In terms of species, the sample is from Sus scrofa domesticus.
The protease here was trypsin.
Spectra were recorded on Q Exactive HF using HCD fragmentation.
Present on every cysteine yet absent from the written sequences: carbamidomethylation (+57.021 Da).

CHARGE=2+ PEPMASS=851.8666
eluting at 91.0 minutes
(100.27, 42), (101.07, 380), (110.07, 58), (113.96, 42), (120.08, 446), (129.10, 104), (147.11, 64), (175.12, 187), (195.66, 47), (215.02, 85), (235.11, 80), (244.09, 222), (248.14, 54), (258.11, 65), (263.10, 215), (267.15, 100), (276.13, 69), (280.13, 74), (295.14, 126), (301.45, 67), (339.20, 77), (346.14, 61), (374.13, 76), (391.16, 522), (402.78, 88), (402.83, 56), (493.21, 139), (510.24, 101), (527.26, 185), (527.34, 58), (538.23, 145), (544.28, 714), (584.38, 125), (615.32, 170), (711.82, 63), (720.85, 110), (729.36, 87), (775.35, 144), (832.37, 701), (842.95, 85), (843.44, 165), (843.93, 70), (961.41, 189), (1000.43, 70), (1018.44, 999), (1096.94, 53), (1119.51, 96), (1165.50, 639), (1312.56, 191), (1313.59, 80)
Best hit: FDQFFGEGCAPGSQR (confidence 99%)
Precursor mass error: -1.1 ppm; Intensity explained: 77%; Bond coverage: 10 of 14; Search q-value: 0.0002; Measured neutral mass: 1701.719 Da
Fragment matches: 1018.44 = y10; 544.28 = y5; 832.37 = y8; 1165.50 = y11; 391.16 = b3; 120.08 = imm(F); 101.07 = imm(Q); 244.09 = int DQ; 263.10 = b2; 1312.56 = y12; 961.41 = y9; 175.12 = y1; 527.26 = y5-NH3; 615.32 = y6; 538.23 = b4; 775.35 = y7; 295.14 = int FF; 510.24 = a4; 267.15 = int FF-CO; 235.11 = a2; 374.13 = b3-NH3; 1000.43 = y10-H2O; 276.13 = int QF; 711.82 = y13-H2O++